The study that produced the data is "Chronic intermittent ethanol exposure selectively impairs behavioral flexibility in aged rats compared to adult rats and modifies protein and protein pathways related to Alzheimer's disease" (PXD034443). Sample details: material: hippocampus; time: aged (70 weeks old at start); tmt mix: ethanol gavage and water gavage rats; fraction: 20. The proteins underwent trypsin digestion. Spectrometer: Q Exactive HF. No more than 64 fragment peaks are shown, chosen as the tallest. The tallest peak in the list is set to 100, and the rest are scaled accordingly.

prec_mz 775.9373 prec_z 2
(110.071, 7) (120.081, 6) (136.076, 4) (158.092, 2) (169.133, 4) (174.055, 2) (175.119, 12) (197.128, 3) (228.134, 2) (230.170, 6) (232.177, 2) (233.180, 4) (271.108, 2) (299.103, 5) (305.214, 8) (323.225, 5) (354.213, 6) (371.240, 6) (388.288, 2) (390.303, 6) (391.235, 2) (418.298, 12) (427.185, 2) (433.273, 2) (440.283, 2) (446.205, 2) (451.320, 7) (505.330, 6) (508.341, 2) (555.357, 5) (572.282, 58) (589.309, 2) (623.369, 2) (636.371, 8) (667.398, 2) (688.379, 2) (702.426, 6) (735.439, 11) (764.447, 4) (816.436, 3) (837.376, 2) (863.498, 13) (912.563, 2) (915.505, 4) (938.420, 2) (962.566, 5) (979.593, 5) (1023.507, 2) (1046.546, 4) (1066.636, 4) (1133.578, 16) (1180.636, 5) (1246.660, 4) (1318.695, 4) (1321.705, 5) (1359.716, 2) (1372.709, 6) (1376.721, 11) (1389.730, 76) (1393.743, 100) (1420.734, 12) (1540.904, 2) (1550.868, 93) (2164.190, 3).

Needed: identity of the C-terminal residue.
Residue: arginine (R).

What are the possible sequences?
1. [+304.2071]-LSMVQVW[+31.9898]PVR, strong, 90%

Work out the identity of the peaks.
158.092 [y1-17]; 175.119 [y1]; 305.214 [cleaved tag]; 354.213 [y3-17]; 371.240 [y3]; 390.303 [a1]; 418.298 [b1]; 446.205 [internal-QVW[+31.9898]]; 505.330 [b2]; 572.282 [y4-17]; 589.309 [y4]; 636.371 [b3]; 688.379 [y5]; 735.439 [b4]; 816.436 [y6]; 863.498 [b5]; 915.505 [y7]; 962.566 [b6]; 1046.546 [y8]; 1133.578 [y9]; 1180.636 [b7]; 1550.868 [parent]

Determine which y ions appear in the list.
y1, y3, y4, y5, y6, y7, y8 and y9.

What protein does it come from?
V-type proton ATPase catalytic subunit A (Atp6v1a, A0A1W2Q641), residues 249 to 258.